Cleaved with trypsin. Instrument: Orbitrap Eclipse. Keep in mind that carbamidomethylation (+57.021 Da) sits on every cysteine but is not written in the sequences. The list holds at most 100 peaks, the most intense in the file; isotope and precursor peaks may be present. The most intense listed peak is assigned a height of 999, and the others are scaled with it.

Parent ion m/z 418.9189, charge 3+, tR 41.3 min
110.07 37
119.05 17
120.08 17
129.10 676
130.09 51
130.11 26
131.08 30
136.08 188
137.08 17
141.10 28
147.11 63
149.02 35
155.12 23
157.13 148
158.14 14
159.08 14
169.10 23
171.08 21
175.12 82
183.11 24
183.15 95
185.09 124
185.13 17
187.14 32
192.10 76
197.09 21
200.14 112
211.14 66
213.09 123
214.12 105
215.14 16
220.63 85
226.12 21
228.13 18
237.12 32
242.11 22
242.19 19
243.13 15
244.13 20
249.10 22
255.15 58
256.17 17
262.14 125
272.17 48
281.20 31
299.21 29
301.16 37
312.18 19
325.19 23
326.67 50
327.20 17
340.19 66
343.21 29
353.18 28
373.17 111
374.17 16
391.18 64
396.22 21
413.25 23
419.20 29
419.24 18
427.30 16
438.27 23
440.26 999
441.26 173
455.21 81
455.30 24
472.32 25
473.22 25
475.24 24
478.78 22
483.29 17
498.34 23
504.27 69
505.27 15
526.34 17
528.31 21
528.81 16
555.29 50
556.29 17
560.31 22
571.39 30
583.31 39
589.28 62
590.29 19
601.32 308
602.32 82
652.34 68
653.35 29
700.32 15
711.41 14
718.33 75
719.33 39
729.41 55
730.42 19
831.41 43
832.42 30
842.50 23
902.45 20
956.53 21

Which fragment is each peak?
- 129.10: y1-H2O
- 130.09: y1-NH3
- 130.11: y1-H2O isotope
- 141.10: b3-H2O 2+
- 147.11: y1
- 183.11: b2-NH3
- 200.14: b2
- 244.13: y2-H2O
- 262.14: y2
- 281.20: b3-H2O
- 299.21: b3
- 301.16: y5 2+
- 327.20: internal VNI
- 340.19: internal PLE
- 373.17: y3-H2O
- 374.17: y3-H2O isotope
- 391.18: y3
- 396.22: b4-NH3
- 413.25: b4
- 455.21: internal PLED
- 455.30: internal KVNI
- 478.78: y8 2+
- 498.34: a5
- 504.27: y4
- 505.27: y4 isotope
- 526.34: b5
- 528.31: y9 2+
- 528.81: y9 2+ isotope
- 583.31: y5-H2O
- 601.32: y5
- 602.32: y5 isotope
- 711.41: y6-H2O
- 729.41: y6
- 730.42: y6 isotope
- 842.50: y7
- 956.53: y8

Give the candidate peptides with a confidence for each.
{"AKVNIKPLEDK": "99%"}
Looks chimeric with: YTSALENYHR/3 at m/z 418.54, with y1 175.12, y2 312.18, y3 475.24, y4 589.28, y5 718.33, y6 831.41, y7 902.45